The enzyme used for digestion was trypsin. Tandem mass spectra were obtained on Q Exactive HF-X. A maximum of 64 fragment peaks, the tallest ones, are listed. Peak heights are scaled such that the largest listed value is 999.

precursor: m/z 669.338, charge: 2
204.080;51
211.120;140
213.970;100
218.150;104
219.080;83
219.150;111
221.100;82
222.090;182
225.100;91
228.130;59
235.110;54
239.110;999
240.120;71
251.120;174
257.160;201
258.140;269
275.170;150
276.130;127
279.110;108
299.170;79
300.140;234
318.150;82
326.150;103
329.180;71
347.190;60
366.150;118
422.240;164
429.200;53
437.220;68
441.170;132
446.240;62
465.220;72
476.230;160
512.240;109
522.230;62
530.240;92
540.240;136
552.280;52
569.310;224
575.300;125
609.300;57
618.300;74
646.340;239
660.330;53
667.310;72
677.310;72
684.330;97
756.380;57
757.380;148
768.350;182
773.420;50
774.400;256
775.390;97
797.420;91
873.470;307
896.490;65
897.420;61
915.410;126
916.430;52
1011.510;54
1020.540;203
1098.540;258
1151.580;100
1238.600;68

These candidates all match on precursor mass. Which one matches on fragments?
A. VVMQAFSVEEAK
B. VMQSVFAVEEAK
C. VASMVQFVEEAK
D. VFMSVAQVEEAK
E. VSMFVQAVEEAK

VSMFVQAVEEAK, labeled E.

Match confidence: 90%
Marked peaks: y8 = 873.47, y7 = 774.40, y6 = 646.34, b3-18 = 300.14, y9 = 1020.54, y4 = 476.23, y7-17 = 757.38, y5 = 575.30, int(SMF) = 366.15, y2 = 218.15, y10 = 1151.58, b3 = 318.15, int(VQA) = 299.17, b4 = 465.22, y3-18 = 329.18, a4 = 437.22, y11 = 1238.60, int(FVQA) = 446.24, y3 = 347.19, y7-18 = 756.38, parent-18(2+) = 660.33, int(AVEE) = 429.20